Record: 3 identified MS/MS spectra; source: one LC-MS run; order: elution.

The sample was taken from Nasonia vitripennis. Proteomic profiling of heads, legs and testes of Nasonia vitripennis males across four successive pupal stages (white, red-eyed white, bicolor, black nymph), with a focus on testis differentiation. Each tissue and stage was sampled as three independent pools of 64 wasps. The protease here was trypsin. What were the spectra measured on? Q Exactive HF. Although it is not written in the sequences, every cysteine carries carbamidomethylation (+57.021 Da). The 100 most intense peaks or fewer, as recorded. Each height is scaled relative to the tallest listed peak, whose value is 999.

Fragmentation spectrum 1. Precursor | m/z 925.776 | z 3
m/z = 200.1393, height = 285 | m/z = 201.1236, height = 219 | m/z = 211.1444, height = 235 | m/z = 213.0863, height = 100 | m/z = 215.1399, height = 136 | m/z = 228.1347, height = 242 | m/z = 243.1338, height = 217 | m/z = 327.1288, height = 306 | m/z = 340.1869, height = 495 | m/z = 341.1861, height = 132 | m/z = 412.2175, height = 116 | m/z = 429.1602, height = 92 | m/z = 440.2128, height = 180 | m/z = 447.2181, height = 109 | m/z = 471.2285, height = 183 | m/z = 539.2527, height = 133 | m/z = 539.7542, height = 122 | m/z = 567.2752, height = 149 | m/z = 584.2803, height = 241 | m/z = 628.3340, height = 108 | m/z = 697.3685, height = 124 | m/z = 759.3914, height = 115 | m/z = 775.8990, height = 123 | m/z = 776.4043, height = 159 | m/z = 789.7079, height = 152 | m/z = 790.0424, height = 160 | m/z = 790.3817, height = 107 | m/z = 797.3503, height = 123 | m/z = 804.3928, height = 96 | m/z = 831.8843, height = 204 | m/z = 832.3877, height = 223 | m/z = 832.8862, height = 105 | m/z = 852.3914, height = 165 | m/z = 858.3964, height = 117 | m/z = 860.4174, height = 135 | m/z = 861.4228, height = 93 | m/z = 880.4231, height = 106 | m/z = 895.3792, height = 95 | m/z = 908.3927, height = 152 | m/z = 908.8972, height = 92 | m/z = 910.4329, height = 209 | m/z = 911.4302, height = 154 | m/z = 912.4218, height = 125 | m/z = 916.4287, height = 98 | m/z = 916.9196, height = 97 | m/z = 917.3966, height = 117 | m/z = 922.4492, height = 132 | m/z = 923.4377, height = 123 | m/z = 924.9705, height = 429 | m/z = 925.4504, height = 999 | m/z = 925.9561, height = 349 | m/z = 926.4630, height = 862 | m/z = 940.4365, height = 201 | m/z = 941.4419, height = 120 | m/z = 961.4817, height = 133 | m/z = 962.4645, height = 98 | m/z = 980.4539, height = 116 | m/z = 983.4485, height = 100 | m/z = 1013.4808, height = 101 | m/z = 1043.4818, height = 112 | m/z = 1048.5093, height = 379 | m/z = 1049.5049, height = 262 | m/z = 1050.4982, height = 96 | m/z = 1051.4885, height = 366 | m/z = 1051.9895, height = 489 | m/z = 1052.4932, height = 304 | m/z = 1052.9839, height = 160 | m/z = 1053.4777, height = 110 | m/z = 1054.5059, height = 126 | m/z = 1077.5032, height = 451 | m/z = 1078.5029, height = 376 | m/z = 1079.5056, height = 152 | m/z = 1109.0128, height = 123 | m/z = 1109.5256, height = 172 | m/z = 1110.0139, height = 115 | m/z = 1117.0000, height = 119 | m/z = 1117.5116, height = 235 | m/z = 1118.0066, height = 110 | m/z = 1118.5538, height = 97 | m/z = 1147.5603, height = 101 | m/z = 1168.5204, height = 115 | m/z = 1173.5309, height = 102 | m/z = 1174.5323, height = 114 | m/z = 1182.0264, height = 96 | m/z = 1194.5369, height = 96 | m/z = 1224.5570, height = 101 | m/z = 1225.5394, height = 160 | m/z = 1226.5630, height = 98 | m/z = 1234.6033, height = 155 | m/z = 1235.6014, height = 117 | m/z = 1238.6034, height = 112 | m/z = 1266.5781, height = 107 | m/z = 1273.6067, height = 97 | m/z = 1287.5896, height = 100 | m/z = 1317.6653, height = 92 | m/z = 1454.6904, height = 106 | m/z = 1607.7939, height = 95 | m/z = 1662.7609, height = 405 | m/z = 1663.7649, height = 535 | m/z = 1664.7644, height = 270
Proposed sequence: VTPIEMPDNLPDTDSVSTYLHENGK at M+3 - firm
Labelled peaks: b2 = 201.12, internal-PDN = 327.13, internal-PIE = 340.19, internal-PDTD = 429.16, internal-PDNL = 440.21, y4 = 447.22, internal-PIEM = 471.23, y5 = 584.28, y6 = 697.37, y15^2+ = 831.88, y15^2+ isotope = 832.39, y15^2+ 2nd isotope = 832.89, y7 = 860.42, y7 isotope = 861.42, y8 = 961.48, b9-NH3 = 980.45, y9 = 1048.51, y9 isotope = 1049.50, y19^2+ = 1051.49, y19^2+ isotope = 1051.99, y19^2+ 2nd isotope = 1052.49, y20^2+ = 1117.00, y20^2+ isotope = 1117.51, y20^2+ 2nd isotope = 1118.01, y10 = 1147.56, y11 = 1234.60, y11 isotope = 1235.60, y15 = 1662.76, y15 isotope = 1663.76, y15 2nd isotope = 1664.76

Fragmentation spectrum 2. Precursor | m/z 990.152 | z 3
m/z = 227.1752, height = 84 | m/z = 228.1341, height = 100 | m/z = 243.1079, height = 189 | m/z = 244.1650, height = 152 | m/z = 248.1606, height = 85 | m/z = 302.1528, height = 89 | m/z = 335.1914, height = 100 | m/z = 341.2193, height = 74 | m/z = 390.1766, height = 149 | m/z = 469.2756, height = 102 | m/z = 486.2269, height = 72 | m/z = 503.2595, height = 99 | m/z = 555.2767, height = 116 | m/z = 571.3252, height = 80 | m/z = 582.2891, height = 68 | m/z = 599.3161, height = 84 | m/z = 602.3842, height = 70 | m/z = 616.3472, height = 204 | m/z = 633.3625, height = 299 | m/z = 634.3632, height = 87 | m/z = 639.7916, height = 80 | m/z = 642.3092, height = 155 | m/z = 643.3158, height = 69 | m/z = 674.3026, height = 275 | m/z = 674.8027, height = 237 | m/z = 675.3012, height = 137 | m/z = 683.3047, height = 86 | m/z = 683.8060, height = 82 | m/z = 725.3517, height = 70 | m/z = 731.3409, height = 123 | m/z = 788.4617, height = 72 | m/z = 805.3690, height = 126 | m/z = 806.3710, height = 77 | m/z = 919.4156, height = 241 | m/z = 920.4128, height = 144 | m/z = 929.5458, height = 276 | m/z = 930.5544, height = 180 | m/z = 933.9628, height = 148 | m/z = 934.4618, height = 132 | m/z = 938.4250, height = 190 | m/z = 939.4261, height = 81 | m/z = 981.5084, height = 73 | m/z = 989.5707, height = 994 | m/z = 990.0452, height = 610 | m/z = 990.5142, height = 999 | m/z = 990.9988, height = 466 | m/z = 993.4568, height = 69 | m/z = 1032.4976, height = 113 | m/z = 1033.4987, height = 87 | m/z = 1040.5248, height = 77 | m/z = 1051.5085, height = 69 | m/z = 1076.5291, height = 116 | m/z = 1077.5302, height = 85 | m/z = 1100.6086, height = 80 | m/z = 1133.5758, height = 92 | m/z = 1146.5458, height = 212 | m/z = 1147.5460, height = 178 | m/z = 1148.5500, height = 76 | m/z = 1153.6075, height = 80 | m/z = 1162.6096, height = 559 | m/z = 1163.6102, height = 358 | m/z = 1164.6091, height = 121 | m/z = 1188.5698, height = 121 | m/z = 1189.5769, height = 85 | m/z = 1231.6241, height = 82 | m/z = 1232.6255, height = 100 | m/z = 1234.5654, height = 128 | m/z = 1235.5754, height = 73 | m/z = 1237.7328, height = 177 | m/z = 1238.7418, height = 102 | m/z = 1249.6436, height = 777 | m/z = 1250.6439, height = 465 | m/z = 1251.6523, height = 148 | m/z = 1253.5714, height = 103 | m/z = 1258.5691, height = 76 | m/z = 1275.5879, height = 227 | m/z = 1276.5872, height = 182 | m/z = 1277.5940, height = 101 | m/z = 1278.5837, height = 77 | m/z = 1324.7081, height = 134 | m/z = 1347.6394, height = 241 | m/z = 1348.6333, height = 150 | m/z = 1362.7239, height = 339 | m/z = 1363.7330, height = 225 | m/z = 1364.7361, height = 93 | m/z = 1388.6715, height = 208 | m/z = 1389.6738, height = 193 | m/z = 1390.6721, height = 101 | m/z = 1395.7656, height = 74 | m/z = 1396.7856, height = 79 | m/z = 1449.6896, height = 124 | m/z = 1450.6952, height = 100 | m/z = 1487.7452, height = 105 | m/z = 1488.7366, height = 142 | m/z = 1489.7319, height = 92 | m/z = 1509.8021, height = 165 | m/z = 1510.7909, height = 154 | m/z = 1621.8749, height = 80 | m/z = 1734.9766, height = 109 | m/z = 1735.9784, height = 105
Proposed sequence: MGLAGGDKFDSQASIVLENLNYSGYSTK at M+3 - firm
Labelled peaks: y2 = 248.16, b3 = 302.15, y3 = 335.19, y5 = 555.28, b13^2+ = 639.79, y6 = 642.31, y6 isotope = 643.32, b14-H2O^2+ = 674.30, b14-H2O^2+ isotope = 674.80, b14-H2O^2+ 2nd isotope = 675.30, b14^2+ = 683.30, b14^2+ isotope = 683.81, b15-NH3^2+ = 731.34, y7 = 805.37, y7 isotope = 806.37, y8 = 919.42, y8 isotope = 920.41, y9 = 1032.50, y9 isotope = 1033.50, y10 = 1146.55, y10 isotope = 1147.55, y10 2nd isotope = 1148.55, y11-NH3 = 1258.57, y11 = 1275.59, y11 isotope = 1276.59, y11 2nd isotope = 1277.59, y12 = 1388.67, y12 isotope = 1389.67, y12 2nd isotope = 1390.67, y13 = 1487.75, y13 isotope = 1488.74, y13 2nd isotope = 1489.73

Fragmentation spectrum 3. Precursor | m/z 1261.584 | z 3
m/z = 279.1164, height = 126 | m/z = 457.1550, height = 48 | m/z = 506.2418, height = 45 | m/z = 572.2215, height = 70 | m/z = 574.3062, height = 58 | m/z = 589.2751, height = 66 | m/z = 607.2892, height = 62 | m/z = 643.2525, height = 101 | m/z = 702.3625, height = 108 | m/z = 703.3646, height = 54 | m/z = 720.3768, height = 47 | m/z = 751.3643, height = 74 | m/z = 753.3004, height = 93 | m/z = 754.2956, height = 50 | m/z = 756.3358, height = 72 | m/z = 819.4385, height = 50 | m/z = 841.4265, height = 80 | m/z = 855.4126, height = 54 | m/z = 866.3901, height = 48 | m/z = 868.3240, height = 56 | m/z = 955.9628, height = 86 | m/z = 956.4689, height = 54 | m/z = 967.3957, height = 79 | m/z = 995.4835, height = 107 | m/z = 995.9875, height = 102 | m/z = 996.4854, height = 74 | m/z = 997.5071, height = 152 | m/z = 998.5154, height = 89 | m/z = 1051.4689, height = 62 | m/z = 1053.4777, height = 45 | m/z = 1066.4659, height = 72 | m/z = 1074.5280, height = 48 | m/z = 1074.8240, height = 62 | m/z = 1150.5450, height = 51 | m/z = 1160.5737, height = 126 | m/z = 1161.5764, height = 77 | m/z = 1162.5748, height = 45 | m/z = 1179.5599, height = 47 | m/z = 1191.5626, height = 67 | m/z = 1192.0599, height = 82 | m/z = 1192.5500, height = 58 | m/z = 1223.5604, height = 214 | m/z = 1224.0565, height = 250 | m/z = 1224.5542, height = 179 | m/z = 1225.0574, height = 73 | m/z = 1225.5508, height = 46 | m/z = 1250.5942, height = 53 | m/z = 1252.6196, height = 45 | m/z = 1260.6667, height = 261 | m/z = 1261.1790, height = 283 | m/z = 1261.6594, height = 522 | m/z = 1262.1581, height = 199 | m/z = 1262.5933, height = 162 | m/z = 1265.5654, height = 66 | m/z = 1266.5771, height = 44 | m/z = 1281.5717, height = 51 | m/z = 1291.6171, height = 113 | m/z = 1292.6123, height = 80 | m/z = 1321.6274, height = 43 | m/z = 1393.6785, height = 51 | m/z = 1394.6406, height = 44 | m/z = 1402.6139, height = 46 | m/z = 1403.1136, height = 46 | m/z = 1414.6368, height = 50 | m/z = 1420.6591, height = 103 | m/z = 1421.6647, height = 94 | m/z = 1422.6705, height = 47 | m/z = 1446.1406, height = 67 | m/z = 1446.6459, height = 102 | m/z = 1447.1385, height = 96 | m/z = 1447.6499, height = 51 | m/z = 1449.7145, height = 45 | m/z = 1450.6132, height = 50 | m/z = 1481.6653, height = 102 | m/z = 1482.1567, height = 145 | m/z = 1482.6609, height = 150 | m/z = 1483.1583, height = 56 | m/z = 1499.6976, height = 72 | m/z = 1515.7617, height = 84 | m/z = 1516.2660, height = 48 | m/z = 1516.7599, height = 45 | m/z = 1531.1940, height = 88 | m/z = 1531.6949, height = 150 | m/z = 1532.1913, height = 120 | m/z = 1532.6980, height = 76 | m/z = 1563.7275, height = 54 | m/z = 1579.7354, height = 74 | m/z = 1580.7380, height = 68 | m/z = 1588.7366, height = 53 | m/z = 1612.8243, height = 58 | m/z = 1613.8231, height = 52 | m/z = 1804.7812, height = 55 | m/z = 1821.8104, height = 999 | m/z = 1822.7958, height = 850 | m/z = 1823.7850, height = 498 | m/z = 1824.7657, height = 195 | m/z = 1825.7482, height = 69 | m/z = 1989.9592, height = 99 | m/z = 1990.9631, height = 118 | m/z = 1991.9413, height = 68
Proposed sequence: FMVQTIVASNEDPDEDPAEIWKDVNADQLM[Oxidation]DTK at M+2 - firm
Labelled peaks: b2 = 279.12, internal-EDPD = 457.16, b4 = 506.24, b5-H2O = 589.28, b5 = 607.29, b6-H2O = 702.36, b6-H2O isotope = 703.36, b6 = 720.38, y6 = 751.36, b7 = 819.44, y7 = 866.39, y17^2+ = 995.48, y17^2+ isotope = 995.99, y17^2+ 2nd isotope = 996.49, y9 = 1051.47, b10-NH3 = 1074.53, y10 = 1150.55, y21-CH4SO^2+ = 1191.56, y21-CH4SO^2+ isotope = 1192.06, y21^2+ = 1223.56, y21^2+ isotope = 1224.06, y21^2+ 2nd isotope = 1224.55, y21^2+ 3rd isotope = 1225.06, y11 = 1265.57, y11 isotope = 1266.58, y12 = 1393.68, y24^2+ = 1402.61, y24^2+ isotope = 1403.11, y25^2+ = 1446.14, y25^2+ isotope = 1446.65, y25^2+ 2nd isotope = 1447.14, y25^2+ 3rd isotope = 1447.65, y26^2+ = 1481.67, y26^2+ isotope = 1482.16, y26^2+ 2nd isotope = 1482.66, y26^2+ 3rd isotope = 1483.16, y27^2+ = 1531.19, y27^2+ isotope = 1531.69, y27^2+ 2nd isotope = 1532.19, y27^2+ 3rd isotope = 1532.70, y13 = 1579.74, y13 isotope = 1580.74, y17 = 1989.96, y17 isotope = 1990.96